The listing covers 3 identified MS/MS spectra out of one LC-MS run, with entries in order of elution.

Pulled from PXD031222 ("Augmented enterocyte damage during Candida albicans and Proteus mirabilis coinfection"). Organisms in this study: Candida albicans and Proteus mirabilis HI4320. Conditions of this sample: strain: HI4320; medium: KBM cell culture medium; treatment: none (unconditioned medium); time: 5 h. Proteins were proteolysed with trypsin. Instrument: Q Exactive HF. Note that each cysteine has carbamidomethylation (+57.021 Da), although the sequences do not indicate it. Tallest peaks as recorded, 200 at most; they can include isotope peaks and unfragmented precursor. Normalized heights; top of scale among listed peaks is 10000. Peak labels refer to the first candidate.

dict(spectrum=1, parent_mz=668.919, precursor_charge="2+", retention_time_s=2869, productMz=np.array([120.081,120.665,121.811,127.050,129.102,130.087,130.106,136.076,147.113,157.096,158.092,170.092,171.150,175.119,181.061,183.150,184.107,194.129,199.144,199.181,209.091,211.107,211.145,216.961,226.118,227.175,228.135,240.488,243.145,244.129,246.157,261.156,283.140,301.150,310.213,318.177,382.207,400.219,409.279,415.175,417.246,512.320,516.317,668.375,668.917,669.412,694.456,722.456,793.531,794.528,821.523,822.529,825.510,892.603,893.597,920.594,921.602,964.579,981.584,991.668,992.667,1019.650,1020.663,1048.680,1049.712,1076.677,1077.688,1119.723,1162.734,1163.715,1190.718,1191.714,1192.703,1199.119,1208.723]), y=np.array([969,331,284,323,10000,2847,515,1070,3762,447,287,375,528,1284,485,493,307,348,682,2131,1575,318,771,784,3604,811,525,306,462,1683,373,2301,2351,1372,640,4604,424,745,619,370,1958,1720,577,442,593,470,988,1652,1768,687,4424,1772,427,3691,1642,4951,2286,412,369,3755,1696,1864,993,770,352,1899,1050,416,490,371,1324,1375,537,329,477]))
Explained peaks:
147.113,y1 +K
261.156,y2 +N
318.177,y3 +G
417.246,y4 +V
516.317,y5 +V
227.175,b2 +LI
512.320,b4 +ER
722.456,b6 +PI
821.523,b7 +V
920.594,b8 +V
1076.677,b10 +VG
1190.718,b11 +N
129.102,y1-18
130.087,y1-17
243.145,y2-18
244.129,y2-17
301.150,y3-17
400.219,y4-17
199.181,a2
694.456,a6
793.531,a7
892.603,a8
1162.734,a11
668.917,p^2+
157.096,VG internal
171.150,VV-28 internal
183.150,PI-28 internal
199.144,VV internal
211.145,PI internal
310.213,PIV internal
409.279,PIVV internal
130.106,y1-18 M+1
794.528,a7 M+1
822.529,b7 M+1
921.602,b8 M+1
1077.688,b10 M+1
1191.714,b11 M+1
Potential peptides: {"LIERPIVVVGNK": "confident"}

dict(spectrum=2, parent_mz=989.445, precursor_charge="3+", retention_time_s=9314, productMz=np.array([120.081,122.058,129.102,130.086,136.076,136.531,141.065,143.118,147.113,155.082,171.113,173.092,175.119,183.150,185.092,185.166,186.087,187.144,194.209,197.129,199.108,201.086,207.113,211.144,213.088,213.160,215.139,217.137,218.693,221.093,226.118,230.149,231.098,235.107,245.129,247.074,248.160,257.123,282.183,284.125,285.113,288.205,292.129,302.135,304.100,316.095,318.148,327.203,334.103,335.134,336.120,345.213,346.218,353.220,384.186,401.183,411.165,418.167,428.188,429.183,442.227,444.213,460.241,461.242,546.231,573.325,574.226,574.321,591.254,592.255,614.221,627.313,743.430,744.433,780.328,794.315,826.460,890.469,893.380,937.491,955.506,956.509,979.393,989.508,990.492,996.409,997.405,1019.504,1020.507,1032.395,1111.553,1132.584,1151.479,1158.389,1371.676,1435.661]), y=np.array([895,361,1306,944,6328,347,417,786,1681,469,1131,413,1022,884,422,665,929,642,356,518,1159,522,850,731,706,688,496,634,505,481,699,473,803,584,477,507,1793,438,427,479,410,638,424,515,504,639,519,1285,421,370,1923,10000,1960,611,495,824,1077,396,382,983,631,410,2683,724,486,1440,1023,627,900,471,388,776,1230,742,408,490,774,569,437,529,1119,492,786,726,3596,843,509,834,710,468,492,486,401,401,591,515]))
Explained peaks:
147.113,y1 +K
248.160,y2 +T
345.213,y3 +P
460.241,y4 +D
573.325,y5 +L
743.430,y7 +GI
890.469,y8 +M(ox)
1019.504,y9 +E
1132.584,y10 +I
1435.661,y13 +GDM
257.123,b3 +AGQ
428.188,b5 +GN
591.254,b6 +Y
996.409,b10
129.102,y1-18
130.086,y1-17
230.149,y2-18
327.203,y3-18
442.227,y4-18
826.460,y8-64
955.506,y9-64
1371.676,y13-64
411.165,b5-17
574.226,b6-17
794.315,b8-17
979.393,b10-17
1151.479,b12-17
143.118,GI-28 internal
155.082,AT-18 internal
171.113,GI internal
173.092,AT internal
185.092,DP-28 internal
186.087,GQ internal
199.108,PT internal
201.086,EA internal
207.113,AY-28 internal
213.088,DP internal
221.093,YG internal
231.098,TE internal
235.107,AY internal
247.074,DM internal
284.125,ATE-18 internal
292.129,AYG internal
302.135,ATE internal
318.148,M(ox)GI internal
335.134,GNY internal
336.120,YGD internal
136.076,Y immonium
346.218,y3 M+1
461.242,y4 M+1
592.255,b6 M+1
744.433,y7 M+1
956.509,y9-64 M+1
997.405,b10 M+1
1020.507,y9 M+1
Potential peptides: {"AGQGNYGYNAATEAYGDMIEM(ox)GILDPTK": "confident"}

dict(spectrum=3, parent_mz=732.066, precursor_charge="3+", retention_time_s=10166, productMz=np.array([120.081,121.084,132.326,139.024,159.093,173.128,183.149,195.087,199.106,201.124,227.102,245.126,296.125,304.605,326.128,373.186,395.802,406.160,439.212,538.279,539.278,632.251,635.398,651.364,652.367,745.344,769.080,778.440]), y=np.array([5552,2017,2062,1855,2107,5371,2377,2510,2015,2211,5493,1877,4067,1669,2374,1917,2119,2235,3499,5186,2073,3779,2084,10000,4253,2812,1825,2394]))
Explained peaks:
778.440,y6
195.087,b2 +GH
326.128,b3 +M
439.212,b4 +L
538.279,b5 +V
651.364,b6 +L
406.160,EFE internal
745.344,PEFEEI internal
120.081,F immonium
539.278,b5 M+1
652.367,b6 M+1
Potential peptides: {"GHMLVLPESLLPEFEEIIK": "probable"}